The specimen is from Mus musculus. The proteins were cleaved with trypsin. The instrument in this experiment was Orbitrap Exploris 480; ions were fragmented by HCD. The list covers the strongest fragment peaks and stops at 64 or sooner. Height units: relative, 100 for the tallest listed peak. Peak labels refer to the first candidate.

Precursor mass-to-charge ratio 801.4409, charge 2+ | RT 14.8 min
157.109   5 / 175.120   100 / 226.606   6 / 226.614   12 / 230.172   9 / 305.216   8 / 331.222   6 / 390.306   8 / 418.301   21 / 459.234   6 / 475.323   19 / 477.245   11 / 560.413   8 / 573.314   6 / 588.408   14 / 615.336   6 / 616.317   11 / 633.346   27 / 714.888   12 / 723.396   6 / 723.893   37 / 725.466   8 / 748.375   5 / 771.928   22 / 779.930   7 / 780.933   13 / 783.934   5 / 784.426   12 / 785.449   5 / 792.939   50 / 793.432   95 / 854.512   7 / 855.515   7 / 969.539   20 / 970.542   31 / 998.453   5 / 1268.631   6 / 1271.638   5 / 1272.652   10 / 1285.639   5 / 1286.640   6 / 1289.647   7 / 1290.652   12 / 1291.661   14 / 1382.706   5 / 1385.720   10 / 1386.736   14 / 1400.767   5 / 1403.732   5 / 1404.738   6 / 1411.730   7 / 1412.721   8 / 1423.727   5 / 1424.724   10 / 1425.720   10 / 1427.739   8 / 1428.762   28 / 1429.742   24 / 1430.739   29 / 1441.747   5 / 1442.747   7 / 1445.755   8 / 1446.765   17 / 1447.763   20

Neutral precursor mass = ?
In daltons, 1600.867, from (m/z − 1.00728) × 2.

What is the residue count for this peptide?
The peptide is 11 residues long.

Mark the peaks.
175.120 y1; 633.346 y5; 418.301 b1; 969.539 b6; 475.323 b2; 588.408 b3; 616.317 y5-NH3; 560.413 a3; 390.306 a1; 725.466 b4; 305.216 intact tag; 855.515 b5 isotope; 854.512 b5; 615.336 y5-H2O; 459.234 internal-STNR; 331.222 y2; 748.375 y6; 157.109 y1-H2O

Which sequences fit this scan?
{"[TMTpro]-LGIHEDSTNRR": "high, 99%"}

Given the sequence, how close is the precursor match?
Taking 801.4376 as the calculated m/z, the error equals +4.1 ppm.

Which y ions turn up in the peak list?
y1, y2, y5 and y6.